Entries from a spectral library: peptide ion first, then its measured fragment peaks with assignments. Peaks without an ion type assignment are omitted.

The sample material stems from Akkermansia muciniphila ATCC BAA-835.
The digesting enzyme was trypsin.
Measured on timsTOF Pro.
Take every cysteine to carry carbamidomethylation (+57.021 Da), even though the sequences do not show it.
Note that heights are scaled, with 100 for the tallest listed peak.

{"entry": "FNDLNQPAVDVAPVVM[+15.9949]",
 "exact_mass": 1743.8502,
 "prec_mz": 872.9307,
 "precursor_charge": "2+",
 "peak_list": [[265.121, 20, "y2"], [296.196, 4, "internal-PVV"], [377.145, 9, "b3"], [461.241, 100, "y4"], [482.257, 10, "internal-PAVDV"], [490.230, 7, "b4"], [532.276, 30, "y5"], [553.293, 3, "internal-PAVDVA"], [604.272, 6, "b5"], [715.304, 17, "b6-NH3"], [732.329, 43, "b6"], [746.370, 14, "y7"], [845.429, 7, "y8"], [900.427, 4, "b8"], [999.484, 7, "b9"], [1013.527, 24, "y10"]]}
Reliability: very high, 99%

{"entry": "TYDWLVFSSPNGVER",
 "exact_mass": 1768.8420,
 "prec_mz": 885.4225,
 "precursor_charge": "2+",
 "peak_list": [[265.114, 28, "b2"], [380.142, 12, "b3"], [415.194, 21, "internal-DWL"], [460.254, 10, "y4"], [514.259, 11, "internal-DWLV"], [548.220, 10, "b4-H2O"], [574.285, 9, "y5"], [671.342, 29, "y6"], [679.303, 83, "b5"], [753.369, 10, "y13++"], [758.378, 67, "y7"], [778.371, 77, "b6"], [845.413, 77, "y8"], [876.416, 10, "parent-H2O++"], [925.440, 28, "b7"], [992.480, 100, "y9"]]}
Reliability: very high, 99%

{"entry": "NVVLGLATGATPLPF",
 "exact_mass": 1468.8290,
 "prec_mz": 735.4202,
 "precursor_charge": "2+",
 "peak_list": [[263.138, 78, "y2"], [313.187, 100, "b3"], [376.220, 8, "y3"], [426.267, 7, "b4"], [473.274, 39, "y4"], [483.294, 26, "b5"], [596.369, 26, "b6"], [650.384, 12, "b7-NH3"], [667.407, 31, "b7"], [751.438, 7, "b8-NH3"], [768.461, 20, "b8"], [807.470, 7, "b9-H2O"], [825.470, 25, "b9"], [868.515, 7, "a10"], [874.451, 15, "y9"], [879.489, 7, "b10-NH3"], [896.508, 20, "b10"], [980.556, 7, "b11-NH3"], [997.562, 41, "b11"], [1207.713, 20, "b13"]]}
Reliability: very high, 99%

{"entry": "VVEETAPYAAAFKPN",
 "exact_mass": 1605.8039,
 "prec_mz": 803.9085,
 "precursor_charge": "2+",
 "peak_list": [[328.186, 8, "b3"], [332.162, 6, "internal-APY"], [358.207, 19, "y3"], [360.141, 12, "internal-EET"], [431.180, 9, "internal-EETA"], [441.226, 11, "y8++"], [457.230, 6, "b4"], [505.276, 17, "y4"], [530.281, 10, "a5"], [540.263, 17, "b5-H2O"], [558.278, 17, "b5"], [576.308, 10, "y5"], [611.304, 41, "b6-H2O"], [629.313, 70, "b6"], [647.347, 28, "y6"], [718.389, 9, "y7"], [978.505, 100, "y9"], [1049.544, 18, "y10"], [1408.667, 20, "y13"]]}
Reliability: very high, 99%